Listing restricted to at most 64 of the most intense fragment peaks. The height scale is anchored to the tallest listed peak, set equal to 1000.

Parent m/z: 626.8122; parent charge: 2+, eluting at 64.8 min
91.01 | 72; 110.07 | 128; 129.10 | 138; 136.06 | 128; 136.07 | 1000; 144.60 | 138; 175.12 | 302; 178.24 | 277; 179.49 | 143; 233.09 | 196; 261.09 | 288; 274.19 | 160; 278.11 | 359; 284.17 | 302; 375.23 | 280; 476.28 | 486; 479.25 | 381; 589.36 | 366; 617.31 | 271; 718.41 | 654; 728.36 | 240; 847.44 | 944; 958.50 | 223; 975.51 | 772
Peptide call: YNQEELTTVR
Estimated confidence: very strong
Also possible: none in contention
Precursor error: +0.3 ppm
Share of listed intensity explained: 69%
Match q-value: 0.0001
Precursor neutral mass: 1251.610 Da
Ion assignments:
175.12 → y1
274.19 → y2
476.28 → y4
589.36 → y5
718.41 → y6
847.44 → y7
975.51 → y8
278.11 → b2
479.25 → y8-H2O 2+
261.09 → b2-NH3
136.07 → immonium Y

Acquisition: Conditions of this sample: organism: Saccharomyces cerevisiae. Digest: trypsin. MS2 fragmentation method: HCD.